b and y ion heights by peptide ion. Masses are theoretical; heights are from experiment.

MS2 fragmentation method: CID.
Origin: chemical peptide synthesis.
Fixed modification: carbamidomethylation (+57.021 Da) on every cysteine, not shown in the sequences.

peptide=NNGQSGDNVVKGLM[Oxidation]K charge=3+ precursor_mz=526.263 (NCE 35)
204.120 <1> y(3)^2
229.093 <83> b(2)
286.115 <27> b(3)
294.148 <6> y(2)
346.212 <23> y(6)^2
395.746 <12> y(7)^2
407.232 <4> y(3)
414.173 <33> b(4)
452.768 <55> y(8)^2
464.254 <26> y(4)
501.205 <36> b(5)
510.281 <55> y(9)^2
538.792 <178> y(10)^2
557.268 <4> b(11)^2
558.227 <4> b(6)
582.308 <511> y(11)^2
585.779 <5> b(12)^2
592.349 <22> y(5)
642.321 <3> b(13)^2
646.337 <252> y(12)^2
673.254 <40> b(7)
674.848 <1000> y(13)^2
691.417 <108> y(6)
715.838 <53> b(14)^2
731.870 <54> y(14)^2
787.297 <2> b(8)
790.486 <7> y(7)
886.365 <30> b(9)
904.528 <8> y(8)
985.433 <1> b(10)
1019.555 <1> y(9)
1076.577 <1> y(10)
1163.609 <1> y(11)

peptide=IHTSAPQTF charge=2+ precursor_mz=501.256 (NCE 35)
166.086 <46> y(1)
220.119 <1> b(4)^2
251.150 <17> b(2)
267.134 <128> y(2)
304.164 <1> b(6)^2
352.198 <8> b(3)
368.193 <14> b(7)^2
395.193 <8> y(3)
418.717 <262> b(8)^2
439.230 <7> b(4)
444.714 <1> y(8)^2
492.245 <1000> y(4)
510.267 <131> b(5)
563.282 <7> y(5)
607.320 <3> b(6)
650.314 <3> y(6)
735.378 <168> b(7)
751.362 <7> y(7)
836.426 <92> b(8)
888.421 <1> y(8)

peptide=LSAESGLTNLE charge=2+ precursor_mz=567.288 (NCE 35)
201.123 <33> b(2)
261.145 <163> y(2)
272.160 <12> b(3)
375.187 <147> y(3)
401.203 <606> b(4)
476.235 <1000> y(4)
488.235 <95> b(5)
545.257 <82> b(6)
589.319 <61> y(5)
646.341 <168> y(6)
658.341 <860> b(7)
733.373 <424> y(7)
759.388 <187> b(8)
862.415 <39> y(8)
873.431 <235> b(9)
933.452 <9> y(9)
986.515 <381> b(10)
1020.484 <4> y(10)

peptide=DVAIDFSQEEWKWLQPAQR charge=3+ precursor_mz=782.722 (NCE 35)
236.137 <2> y(4)^2
286.140 <76> b(3)
300.167 <21> y(5)^2
303.178 <5> y(2)
356.709 <12> y(6)^2
374.215 <4> y(3)
399.224 <59> b(4)
449.748 <8> y(7)^2
471.267 <373> y(4)
513.796 <62> y(8)^2
514.251 <62> b(5)
599.326 <322> y(5)
606.835 <42> y(9)^2
661.319 <61> b(6)
671.357 <33> y(10)^2
712.410 <139> y(6)
724.838 <63> b(12)^2
735.878 <43> y(11)^2
748.351 <24> b(7)
799.907 <49> y(12)^2
817.878 <272> b(13)^2
843.423 <179> y(13)^2
874.420 <433> b(14)^2
876.410 <20> b(8)
898.489 <58> y(7)
916.958 <234> y(14)^2
938.449 <306> b(15)^2
974.471 <1000> y(15)^2
986.976 <13> b(16)^2
1005.452 <18> b(9)
1022.494 <27> b(17)^2
1031.013 <463> y(16)^2
1066.532 <787> y(17)^2
1086.523 <12> b(18)^2
1116.066 <5> y(18)^2
1134.495 <24> b(10)
1212.664 <4> y(9)
1320.574 <56> b(11)
1448.669 <70> b(12)
1598.807 <1> y(12)
1634.749 <11> b(13)
1747.833 <15> b(14)
1875.891 <4> b(15)

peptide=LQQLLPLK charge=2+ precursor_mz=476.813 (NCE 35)
147.113 <15> y(1)
235.670 <1> y(4)^2
242.150 <339> b(2)
260.197 <10> y(2)
292.213 <1> y(5)^2
356.242 <23> y(6)^2
357.250 <447> y(3)
370.208 <107> b(3)
420.271 <81> y(7)^2
470.334 <141> y(4)
483.293 <41> b(4)
583.418 <194> y(5)
596.377 <238> b(5)
693.429 <34> b(6)
711.476 <1000> y(6)
806.513 <48> b(7)
839.535 <15> y(7)

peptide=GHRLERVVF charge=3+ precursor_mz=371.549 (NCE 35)
166.086 <227> y(1)
176.098 <21> b(3)^2
195.088 <54> b(2)
232.640 <9> b(4)^2
265.155 <19> y(2)
297.161 <25> b(5)^2
325.187 <4> y(5)^2
351.189 <21> b(3)
364.223 <2> y(3)
375.212 <52> b(6)^2
381.729 <3> y(6)^2
424.746 <157> b(7)^2
459.780 <599> y(7)^2
464.273 <2> b(4)
474.280 <1000> b(8)^2
520.324 <21> y(4)
528.309 <52> y(8)^2
593.315 <5> b(5)
649.367 <12> y(5)
762.451 <17> y(6)
848.485 <1> b(7)

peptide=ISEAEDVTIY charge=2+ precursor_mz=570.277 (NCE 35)
182.081 <337> y(1)
201.123 <11> b(2)
295.165 <98> y(2)
330.166 <15> b(3)
396.213 <218> y(3)
401.203 <17> b(4)
495.281 <147> y(4)
530.246 <183> b(5)
610.308 <188> y(5)
645.273 <102> b(6)
739.351 <30> y(6)
744.341 <323> b(7)
810.388 <25> y(7)
845.389 <147> b(8)
939.431 <20> y(8)
958.473 <1000> b(9)
1026.463 <8> y(9)